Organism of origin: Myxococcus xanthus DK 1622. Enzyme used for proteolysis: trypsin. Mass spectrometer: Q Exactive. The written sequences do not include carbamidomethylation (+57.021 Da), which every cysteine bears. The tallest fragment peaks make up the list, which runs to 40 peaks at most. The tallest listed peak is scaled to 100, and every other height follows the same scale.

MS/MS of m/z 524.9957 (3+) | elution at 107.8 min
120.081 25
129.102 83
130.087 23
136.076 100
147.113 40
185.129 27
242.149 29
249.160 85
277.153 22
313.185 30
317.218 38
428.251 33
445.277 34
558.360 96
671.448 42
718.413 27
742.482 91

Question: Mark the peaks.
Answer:
147.113,y1+
317.218,y3+
445.277,y4+
558.360,y5+
671.448,y6+
742.482,y7+
277.153,b2+
718.413,b6+
129.102,y1-H2O+
130.087,y1-NH3+
428.251,y4-NH3+
249.160,a2+
185.129,LA internal
242.149,LQ internal
313.185,LQA internal
136.076,immonium Y

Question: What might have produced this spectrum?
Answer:
  IYVKDVLALLQAVK (0.99)

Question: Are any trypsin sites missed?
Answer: The number of missed sites is 1: after K4.

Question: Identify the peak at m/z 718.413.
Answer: The peak at m/z 718.413 is assigned to b6+, which represents the first 6 residues (IYVKDV), charge 1+.